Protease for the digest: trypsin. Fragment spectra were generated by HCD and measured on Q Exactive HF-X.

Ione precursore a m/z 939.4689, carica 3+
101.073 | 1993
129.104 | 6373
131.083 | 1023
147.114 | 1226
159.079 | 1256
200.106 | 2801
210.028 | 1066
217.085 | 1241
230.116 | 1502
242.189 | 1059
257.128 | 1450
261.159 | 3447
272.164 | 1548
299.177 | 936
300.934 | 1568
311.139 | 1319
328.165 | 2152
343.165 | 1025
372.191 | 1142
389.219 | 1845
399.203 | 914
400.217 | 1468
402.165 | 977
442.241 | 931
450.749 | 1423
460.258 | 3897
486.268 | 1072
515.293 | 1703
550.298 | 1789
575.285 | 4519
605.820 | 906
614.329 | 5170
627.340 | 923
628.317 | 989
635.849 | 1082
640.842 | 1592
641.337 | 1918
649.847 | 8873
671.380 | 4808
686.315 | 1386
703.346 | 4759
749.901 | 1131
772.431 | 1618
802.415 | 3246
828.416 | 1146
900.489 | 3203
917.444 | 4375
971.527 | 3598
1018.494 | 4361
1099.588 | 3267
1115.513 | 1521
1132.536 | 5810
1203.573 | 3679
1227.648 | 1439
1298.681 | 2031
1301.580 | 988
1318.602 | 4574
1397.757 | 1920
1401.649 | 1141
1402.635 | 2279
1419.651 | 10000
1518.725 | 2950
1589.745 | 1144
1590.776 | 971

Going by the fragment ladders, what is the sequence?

Neutral precursor mass: 2815.385 Da, from m/z 939.4689 at charge 3+.

The y series goes from the C-terminus, and its starting value is water plus a proton (19.018):
y1 147.114: +128.096 = K
y2 261.159: +114.045 = N
y3 389.219: +128.060 = Q
y4 460.258: +71.039 = A
y5 575.285: +115.027 = D
y6 703.346: +128.061 = Q
y7 802.415: +99.069 = V
y8 917.444: +115.029 = D
y9 1018.494: +101.050 = T
y10 1132.536: +114.042 = N
y11 1203.573: +71.037 = A
y12 1318.602: +115.029 = D
y13 1419.651: +101.049 = T
y14 1518.725: +99.074 = V
Intact peptide (MH+) less the final y ion: 1297.67 = a gap that this step does not resolve

Beginning at a proton (1.007), read the b ions from the N-terminus:
b2 159.079: +158.072 = a gap (could be A + S, or G + T, in either order)
b3 272.164: +113.085 = L/I
b5 515.293: +243.129 = a gap (could be D + K, or R + S, in either order)
b? 671.380: +156.087 = a gap (could be R, or G + V, in either order)
b? 772.431: +101.051 = T
b? 900.489: +128.058 = Q
b? 971.527: +71.038 = A
b? 1099.588: +128.061 = Q
b? 1227.648: +128.060 = Q
b? 1298.681: +71.033 = A
b? 1397.757: +99.076 = V

These steps get as far as <gap 158.072>L<gap 243.129><gap 156.087>TQAQQAVTDANTDVQDAQNK, leaving the gaps open. L = Leu or Ile.

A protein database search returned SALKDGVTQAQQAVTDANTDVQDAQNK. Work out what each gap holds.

- SA: calculated 158.069, observed 158.072
- KD: calculated 243.122, observed 243.129
- GV: calculated 156.090, observed 156.087
Total: 2815.358 Da calculated, 2815.385 Da from the precursor.

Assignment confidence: confident
Explained peaks: y1 +K at 147.11, y2 +N at 261.16, y2++ at 131.08, y3 +Q at 389.22, y4 +A at 460.26, y5 +D at 575.29, y6 +Q at 703.35, y7 +V at 802.42, y8 +D at 917.44, y9 +T at 1018.49, y10 +N at 1132.54, y11 +A at 1203.57, y12 +D at 1318.60, y13 +T at 1419.65, y14 +V at 1518.73, b2 +SA at 159.08, b3 +L at 272.16, b5 +KD at 515.29, b7 +GV at 671.38, b8 +T at 772.43, b9 +Q at 900.49, b9++ at 450.75, b10 +A at 971.53, b10++ at 486.27, b11 +Q at 1099.59, b11++ at 550.30, b12 +Q at 1227.65, b12++ at 614.33, b13 +A at 1298.68, b13++ at 649.85, b14 +V at 1397.76, b15++ +T at 749.90, y1-H2O at 129.10, y3-NH3 at 372.19, y6-NH3 at 686.32, y10-NH3 at 1115.51, y12-NH3 at 1301.58, y13-H2O at 1401.65, y13-NH3 at 1402.64, b12-NH3++ at 605.82, b13-H2O++ at 640.84, b13-NH3++ at 641.34, int QA at 200.11, int TD at 217.09, int TQ at 230.12, int LK at 242.19, int QQ at 257.13, int QAV at 299.18, int QAQ at 328.17, int DVQ at 343.17, int AQQA at 399.20, int TDAN at 402.17, immonium Q at 101.07